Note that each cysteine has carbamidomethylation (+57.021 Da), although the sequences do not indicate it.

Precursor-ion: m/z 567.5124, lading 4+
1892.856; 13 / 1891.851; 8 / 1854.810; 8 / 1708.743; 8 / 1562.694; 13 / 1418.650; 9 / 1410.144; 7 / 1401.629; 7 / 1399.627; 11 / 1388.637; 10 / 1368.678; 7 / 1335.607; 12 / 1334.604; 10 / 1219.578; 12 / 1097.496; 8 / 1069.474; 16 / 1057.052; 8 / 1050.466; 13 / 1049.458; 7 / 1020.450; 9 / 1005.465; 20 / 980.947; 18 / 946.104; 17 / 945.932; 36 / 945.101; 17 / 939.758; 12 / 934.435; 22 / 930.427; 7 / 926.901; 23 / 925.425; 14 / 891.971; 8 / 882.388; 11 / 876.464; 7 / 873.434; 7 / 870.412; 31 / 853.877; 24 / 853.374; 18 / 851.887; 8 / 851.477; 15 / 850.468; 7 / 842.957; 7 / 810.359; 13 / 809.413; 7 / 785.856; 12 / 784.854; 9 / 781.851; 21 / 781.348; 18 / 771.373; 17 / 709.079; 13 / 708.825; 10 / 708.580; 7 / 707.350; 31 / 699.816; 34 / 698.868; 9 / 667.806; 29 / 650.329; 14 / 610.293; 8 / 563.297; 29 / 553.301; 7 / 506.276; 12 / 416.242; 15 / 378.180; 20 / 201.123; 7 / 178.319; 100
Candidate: ISCKGSGYTFTDYAM(+15.99)HWVK - 99%
Elemental formula: C102H147N25O30S2
Theoretical neutral mass: 2266.0187 Da
Precursor error: +0.8 ppm
Intensity explained: 49%
Backbone bonds with an ion: 14 of 18
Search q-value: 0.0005
Order not shown by the fragments: I1-S2, T9-T11, W17-V18
Ions assigned:
- 201.12: b(2)
- 378.18: c(3)
- 416.24: z(3)
- 506.28: c(4)
- 553.30: z(4)
- 563.30: c(5)
- 610.29: c(11)++
- 650.33: c(6)
- 667.81: c(12)++
- 699.82: z(11)++
- 707.35: c(7)
- 771.37: z(6)
- 781.35: z(12)++
- 781.85: z(12)++ isotope
- 784.85: c(14)++
- 870.41: c(8)
- 926.90: c(16)++
- 934.44: z(7)
- 945.93: z(16)++
- 1049.46: z(8)
- 1050.47: z(8)+H
- 1069.47: c(18)++
- 1219.58: c(11)
- 1334.60: c(12)
- 1335.61: c(12) isotope
- 1399.63: z(11)+H
- 1562.69: z(12)+H

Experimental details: The sample is from Homo sapiens. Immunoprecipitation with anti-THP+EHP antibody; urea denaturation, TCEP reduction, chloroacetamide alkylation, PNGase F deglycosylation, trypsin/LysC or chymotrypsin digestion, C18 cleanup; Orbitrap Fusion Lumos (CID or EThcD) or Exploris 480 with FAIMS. The sample: method: Orbitrap Fusion Lumos, trypsin digest, EThcD. Digestion was done with trypsin. Ion dissociation was performed by EThcD.